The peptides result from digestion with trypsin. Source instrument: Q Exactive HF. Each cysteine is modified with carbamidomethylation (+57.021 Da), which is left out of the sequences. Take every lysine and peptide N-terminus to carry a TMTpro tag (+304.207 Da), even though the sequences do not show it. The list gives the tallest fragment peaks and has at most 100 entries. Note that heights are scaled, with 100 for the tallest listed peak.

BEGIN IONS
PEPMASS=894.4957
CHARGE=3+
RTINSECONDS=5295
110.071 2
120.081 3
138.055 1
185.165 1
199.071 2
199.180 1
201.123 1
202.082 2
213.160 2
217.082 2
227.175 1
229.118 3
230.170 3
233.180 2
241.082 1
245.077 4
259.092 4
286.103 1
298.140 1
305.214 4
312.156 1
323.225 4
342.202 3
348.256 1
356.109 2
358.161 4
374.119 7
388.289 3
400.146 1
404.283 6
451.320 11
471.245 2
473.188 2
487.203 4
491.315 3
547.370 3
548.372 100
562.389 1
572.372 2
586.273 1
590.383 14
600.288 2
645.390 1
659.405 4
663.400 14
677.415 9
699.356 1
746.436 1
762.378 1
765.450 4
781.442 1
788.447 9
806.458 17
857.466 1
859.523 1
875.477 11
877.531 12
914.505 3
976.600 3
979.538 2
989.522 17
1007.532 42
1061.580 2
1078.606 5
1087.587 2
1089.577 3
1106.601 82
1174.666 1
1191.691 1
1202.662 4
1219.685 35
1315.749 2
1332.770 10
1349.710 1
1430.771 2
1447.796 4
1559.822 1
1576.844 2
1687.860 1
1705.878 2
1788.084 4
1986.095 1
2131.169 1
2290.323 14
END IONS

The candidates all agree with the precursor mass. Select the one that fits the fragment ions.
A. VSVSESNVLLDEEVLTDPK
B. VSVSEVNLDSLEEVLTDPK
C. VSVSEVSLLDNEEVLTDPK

A, sequence VSVSESNVLLDEEVLTDPK. The number of matched b and y ions is 19 for A, 13 for B and 13 for C.

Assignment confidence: confident, 99%
Peak identities:
m/z 185.165: internal-VL-CO
m/z 199.071: internal-SE-H2O
m/z 199.180: internal-LL-CO
m/z 201.123: internal-LD-CO
m/z 202.082: internal-SN
m/z 213.160: internal-VL
m/z 217.082: internal-SE
m/z 227.175: internal-LL
m/z 229.118: internal-LD
m/z 241.082: internal-EE-H2O
m/z 245.077: internal-DE
m/z 259.092: internal-EE
m/z 305.214: tag ion
m/z 342.202: internal-LLD
m/z 356.109: internal-DEE-H2O
m/z 358.161: internal-LDE
m/z 374.119: internal-DEE
m/z 404.283: b1
m/z 451.320: y1
m/z 471.245: internal-LLDE
m/z 473.188: internal-DEEV
m/z 487.203: internal-LDEE
m/z 491.315: b2
m/z 548.372: y2
m/z 562.389: a3
m/z 572.372: b3-H2O
m/z 590.383: b3
m/z 645.390: y3-H2O
m/z 659.405: b4-H2O
m/z 663.400: y3
m/z 677.415: b4
m/z 746.436: y4-H2O
m/z 788.447: y11²⁺
m/z 806.458: b5
m/z 859.523: y5-H2O
m/z 875.477: b6-H2O
m/z 877.531: y5
m/z 976.600: y6
m/z 979.538: a7
m/z 989.522: b7-H2O
m/z 1007.532: b7
m/z 1078.606: a8
m/z 1089.577: b8-NH3
m/z 1106.601: b8
m/z 1191.691: a9
m/z 1202.662: b9-NH3
m/z 1219.685: b9
m/z 1315.749: b10-NH3
m/z 1332.770: b10
m/z 1349.710: y9
m/z 1430.771: b11-NH3
m/z 1447.796: b11
m/z 1559.822: b12-NH3
m/z 1576.844: b12
m/z 1687.860: b13-H2O
m/z 1705.878: b13